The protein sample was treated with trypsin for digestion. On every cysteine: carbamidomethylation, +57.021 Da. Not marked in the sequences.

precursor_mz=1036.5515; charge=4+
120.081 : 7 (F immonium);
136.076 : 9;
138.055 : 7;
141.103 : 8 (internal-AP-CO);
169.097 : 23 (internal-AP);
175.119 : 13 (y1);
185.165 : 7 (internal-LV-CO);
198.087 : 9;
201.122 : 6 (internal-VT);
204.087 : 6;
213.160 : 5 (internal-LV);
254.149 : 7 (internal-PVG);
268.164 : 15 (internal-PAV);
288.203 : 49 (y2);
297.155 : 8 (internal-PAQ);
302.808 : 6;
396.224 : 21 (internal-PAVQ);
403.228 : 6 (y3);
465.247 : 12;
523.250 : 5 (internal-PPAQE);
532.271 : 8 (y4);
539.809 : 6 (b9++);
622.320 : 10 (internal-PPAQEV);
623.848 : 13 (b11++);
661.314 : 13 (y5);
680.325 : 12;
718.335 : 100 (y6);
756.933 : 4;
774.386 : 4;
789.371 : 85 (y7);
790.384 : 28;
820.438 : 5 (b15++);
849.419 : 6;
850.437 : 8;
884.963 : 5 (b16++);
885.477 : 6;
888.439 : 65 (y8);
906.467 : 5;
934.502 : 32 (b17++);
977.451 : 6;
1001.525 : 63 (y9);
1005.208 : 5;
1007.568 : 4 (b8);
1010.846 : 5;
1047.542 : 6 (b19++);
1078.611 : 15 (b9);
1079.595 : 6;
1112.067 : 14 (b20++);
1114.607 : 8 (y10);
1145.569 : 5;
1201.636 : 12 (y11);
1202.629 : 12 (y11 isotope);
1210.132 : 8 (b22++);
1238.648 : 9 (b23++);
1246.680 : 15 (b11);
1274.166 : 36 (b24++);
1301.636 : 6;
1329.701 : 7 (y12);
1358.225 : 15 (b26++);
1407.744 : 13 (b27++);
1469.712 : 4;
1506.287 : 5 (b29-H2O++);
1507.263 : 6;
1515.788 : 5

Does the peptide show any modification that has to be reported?
No, none to report.

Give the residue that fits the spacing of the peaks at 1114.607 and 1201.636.
A difference of 87.029 is observed; it matches serine (S), residue mass 87.032.

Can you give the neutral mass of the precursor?
The calculation (m/z − 1.00728) × 4 returns 4142.177 Da.

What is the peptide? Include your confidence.
* KRVEFVTFAPAPPAQEVPEEPVGAPAVQSILVAGEEDIR (prob. 0.99)